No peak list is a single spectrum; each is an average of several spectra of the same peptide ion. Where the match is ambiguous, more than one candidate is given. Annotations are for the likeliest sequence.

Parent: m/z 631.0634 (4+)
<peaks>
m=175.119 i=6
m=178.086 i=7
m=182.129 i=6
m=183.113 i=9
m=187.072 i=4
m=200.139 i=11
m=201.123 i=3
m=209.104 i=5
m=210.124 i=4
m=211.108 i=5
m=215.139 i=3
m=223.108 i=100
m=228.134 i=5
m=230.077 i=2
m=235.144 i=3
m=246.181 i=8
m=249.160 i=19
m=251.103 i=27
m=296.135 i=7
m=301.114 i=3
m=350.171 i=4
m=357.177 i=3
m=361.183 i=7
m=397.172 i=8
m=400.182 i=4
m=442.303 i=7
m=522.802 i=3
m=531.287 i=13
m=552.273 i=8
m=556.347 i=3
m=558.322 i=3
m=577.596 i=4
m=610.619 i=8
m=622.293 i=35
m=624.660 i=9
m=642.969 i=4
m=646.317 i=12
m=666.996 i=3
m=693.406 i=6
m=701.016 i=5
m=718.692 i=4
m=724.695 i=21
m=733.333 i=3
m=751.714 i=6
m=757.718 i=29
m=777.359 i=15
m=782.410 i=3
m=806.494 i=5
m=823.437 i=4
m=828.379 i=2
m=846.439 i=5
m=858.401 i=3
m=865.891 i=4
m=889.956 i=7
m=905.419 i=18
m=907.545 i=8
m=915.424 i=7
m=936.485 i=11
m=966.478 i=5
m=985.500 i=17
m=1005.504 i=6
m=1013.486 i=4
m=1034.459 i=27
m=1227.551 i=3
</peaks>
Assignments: int(KA) = 200.139, int(AH) = 209.104, int(TI) = 215.139, a2 = 223.108, int(ND) = 230.077, y2 = 246.181, b2 = 251.103, int(AND) = 301.114, b3 = 350.171, int(VAND) = 400.182, y4 = 442.303, y9++ = 522.802, y5 = 556.347, y10++ = 558.322, y17+++ = 624.660, y6 = 693.406, y19+++ = 701.016, y20+++ = 724.695, y21+++ = 757.718, y7 = 806.494, y15++ = 823.437, y8 = 907.545, y17++ = 936.485
Top hit: SYVANDPEKASDEAHTIHNPVVK, probability 99%
Modifications: none; Molecular formula: C109H169N31O38; Intensity explained: 47%; Backbone bonds with an ion: 13 of 22; Source protein: Sec-independent protein translocase protein TatB (tatB, P69425); Position in protein: 95-117; Organism: Escherichia coli

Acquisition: The sample was taken from Escherichia coli. Ion dissociation was performed by HCD.